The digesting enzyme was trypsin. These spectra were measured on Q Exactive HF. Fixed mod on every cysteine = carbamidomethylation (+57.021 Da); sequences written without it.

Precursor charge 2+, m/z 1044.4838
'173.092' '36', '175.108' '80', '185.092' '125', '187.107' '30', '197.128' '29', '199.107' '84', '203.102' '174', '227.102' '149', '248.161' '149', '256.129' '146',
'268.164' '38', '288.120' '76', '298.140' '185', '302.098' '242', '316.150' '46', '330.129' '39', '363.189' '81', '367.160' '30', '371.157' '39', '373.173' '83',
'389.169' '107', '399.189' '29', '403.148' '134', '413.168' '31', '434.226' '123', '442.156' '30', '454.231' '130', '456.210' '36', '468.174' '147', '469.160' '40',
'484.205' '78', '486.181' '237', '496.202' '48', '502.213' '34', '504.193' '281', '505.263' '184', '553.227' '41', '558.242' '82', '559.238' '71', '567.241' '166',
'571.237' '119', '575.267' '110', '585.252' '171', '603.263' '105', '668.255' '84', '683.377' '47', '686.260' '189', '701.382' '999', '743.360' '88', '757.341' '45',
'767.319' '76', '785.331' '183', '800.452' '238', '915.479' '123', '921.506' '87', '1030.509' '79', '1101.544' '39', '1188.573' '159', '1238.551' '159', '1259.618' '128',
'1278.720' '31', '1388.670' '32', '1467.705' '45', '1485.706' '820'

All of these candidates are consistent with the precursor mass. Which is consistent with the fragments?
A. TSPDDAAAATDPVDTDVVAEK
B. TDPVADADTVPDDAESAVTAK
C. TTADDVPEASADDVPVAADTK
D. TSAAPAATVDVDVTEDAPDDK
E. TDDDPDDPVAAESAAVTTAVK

TTADDVPEASADDVPVAADTK, option C.

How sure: secure
Labelled peaks:
mz,ion
701.382,y7
1485.706,y15
504.193,b5
302.098,int ADD
800.452,y8
486.181,b5-18
298.140,int PEA
505.263,y5
203.102,b2
585.252,b6-18
1188.573,y12
227.102,int PE
248.161,y2
256.129,b3-18
403.148,int TADD
454.231,int PVAAD
1259.618,y13
185.092,b2-18
915.479,y9
434.226,y4
571.237,int PEASAD
575.267,a6
389.169,b4
603.263,b6
743.360,y15^2+
199.107,int PE-28
363.189,y3
175.108,a2
1030.509,y10
288.120,int TAD
683.377,y7-18
1467.705,y15-18
330.129,int DDV
1101.544,y11
371.157,b4-18
268.164,int PVA
456.210,int PEASA
173.092,int TA
1388.670,y14
197.128,int VP